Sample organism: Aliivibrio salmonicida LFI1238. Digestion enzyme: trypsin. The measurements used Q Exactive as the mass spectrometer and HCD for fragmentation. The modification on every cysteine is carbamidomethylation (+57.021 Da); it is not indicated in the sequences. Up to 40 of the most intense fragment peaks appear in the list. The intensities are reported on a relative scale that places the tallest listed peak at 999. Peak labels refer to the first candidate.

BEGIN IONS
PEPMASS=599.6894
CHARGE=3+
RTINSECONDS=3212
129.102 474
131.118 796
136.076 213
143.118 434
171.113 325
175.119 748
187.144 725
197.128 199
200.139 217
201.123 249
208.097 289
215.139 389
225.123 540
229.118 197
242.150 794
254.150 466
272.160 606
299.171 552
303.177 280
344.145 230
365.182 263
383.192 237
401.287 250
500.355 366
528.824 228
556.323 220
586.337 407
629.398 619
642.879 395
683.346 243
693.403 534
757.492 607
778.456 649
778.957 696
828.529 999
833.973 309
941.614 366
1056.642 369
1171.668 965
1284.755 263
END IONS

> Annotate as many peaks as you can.
ion	m/z
y(1)	175.12
y(3)	401.29
y(4)	500.36
y(5)	629.40
y(6)	757.49
y(7)	828.53
y(8)	941.61
y(9)	1056.64
y(9)^2	528.82
y(10)	1171.67
y(10)^2	586.34
y(11)	1284.76
y(11)^2	642.88
y(12)^2	693.40
y(14)^2	778.46
b(2)	242.15
b(3)	299.17
y(15)-NH3^2	833.97
b(2)-NH3	225.12
internal GL-CO	143.12
internal GL	171.11
internal LT-CO	187.14
internal LT-H2O	197.13
internal AK	200.14
internal ID-CO	201.12
internal LT	215.14
internal ID	229.12
internal GLT-H2O	254.15
internal GLT	272.16
internal IDD	344.15
y(14)^2 M+1	778.96

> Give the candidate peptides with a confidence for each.
- IQGLTIDDIAKEVLIR - very strong

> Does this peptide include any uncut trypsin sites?
The count is 1, after K11.

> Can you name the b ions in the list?
b2 and b3.